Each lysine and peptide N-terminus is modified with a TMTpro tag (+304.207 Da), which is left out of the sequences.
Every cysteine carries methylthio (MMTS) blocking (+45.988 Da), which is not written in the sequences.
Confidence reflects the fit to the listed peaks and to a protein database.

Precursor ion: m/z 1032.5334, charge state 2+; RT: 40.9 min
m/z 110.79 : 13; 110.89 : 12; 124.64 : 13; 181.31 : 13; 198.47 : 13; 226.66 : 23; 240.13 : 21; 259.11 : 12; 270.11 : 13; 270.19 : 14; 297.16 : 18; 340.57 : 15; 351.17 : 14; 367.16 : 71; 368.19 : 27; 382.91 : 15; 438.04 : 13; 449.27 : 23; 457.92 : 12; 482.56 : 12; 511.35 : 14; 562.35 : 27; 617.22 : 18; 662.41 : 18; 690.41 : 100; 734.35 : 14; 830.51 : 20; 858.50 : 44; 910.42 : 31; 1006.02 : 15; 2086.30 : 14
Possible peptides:
- GSLQPAPAQPPGDPAAQAS, probability 85%
Modified residues: only the fixed ones; Molecular formula: C83[13C]7H143N23[15N]2O30; Calculated mass: 2063.0608 Da; Mass error: -4.2 ppm; Intensity explained: 60%; Backbone bonds with an ion: 5 of 18; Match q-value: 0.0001; From protein: Ubiquitin domain-containing protein UBFD1 (UBFD1, O14562); Location: 52-70; Observed mass: 2063.052 Da; Specificity: one end was not made by the enzyme
Identified fragments: 690.41: b4, 367.16: int(PPGD), 858.50: b6, 910.42: y10, 562.35: b3, 368.19: int(APAQ), 449.27: b2, 240.13: int(APA), 830.51: a6, 297.16: int(QPA), 662.41: a4, 270.11: int(PGD)

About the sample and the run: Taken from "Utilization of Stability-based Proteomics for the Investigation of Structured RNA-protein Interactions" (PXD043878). Species: Homo sapiens. Enzymatic digestion was performed using trypsin. Acquired on Orbitrap Exploris 480 with HCD.